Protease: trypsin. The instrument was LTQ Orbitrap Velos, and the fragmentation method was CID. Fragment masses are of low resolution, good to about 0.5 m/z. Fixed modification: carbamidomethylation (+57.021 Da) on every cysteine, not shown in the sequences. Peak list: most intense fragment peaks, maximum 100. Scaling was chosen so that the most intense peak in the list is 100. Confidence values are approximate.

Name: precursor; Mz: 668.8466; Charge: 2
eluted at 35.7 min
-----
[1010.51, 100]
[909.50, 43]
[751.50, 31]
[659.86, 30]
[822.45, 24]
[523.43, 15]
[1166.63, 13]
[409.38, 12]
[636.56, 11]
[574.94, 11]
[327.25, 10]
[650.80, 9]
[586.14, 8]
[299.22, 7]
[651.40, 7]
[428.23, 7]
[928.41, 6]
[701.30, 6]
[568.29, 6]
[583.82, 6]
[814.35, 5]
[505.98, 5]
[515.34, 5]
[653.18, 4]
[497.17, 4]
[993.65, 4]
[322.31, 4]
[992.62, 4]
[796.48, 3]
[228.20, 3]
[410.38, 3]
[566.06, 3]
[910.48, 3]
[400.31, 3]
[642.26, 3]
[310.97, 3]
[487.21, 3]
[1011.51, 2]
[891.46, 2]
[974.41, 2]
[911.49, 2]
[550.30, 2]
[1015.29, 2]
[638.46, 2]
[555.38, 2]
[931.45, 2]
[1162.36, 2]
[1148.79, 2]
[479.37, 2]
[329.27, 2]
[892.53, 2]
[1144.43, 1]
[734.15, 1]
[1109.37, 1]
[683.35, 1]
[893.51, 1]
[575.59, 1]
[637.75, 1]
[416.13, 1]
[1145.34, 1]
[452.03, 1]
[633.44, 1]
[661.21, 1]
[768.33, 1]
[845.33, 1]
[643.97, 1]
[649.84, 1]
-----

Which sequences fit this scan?
AVGVTSADLNSFR
Confidence: 0.99

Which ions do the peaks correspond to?
322.31 (y2), 409.38 (y3), 523.43 (y4), 636.56 (y5), 751.50 (y6), 822.45 (y7), 909.50 (y8), 1010.51 (y9), 505.98 (y9^2), 555.38 (y10^2), 1166.63 (y11), 583.82 (y11^2), 228.20 (b3), 327.25 (b4), 428.23 (b5), 515.34 (b6), 701.30 (b8), 814.35 (b9), 928.41 (b10), 891.46 (y8-H2O), 992.62 (y9-H2O), 993.65 (y9-NH3), 574.94 (y11-H2O^2), 568.29 (b7-H2O), 796.48 (b9-H2O), 299.22 (a4), 400.31 (a5), 659.86 (prec-H2O^2), 637.75 (y5+i), 1011.51 (y9+i)

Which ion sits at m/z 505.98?
That's y9^2 at m/z 505.98, in other words the last 9 residues (TSADLNSFR), charge 2+.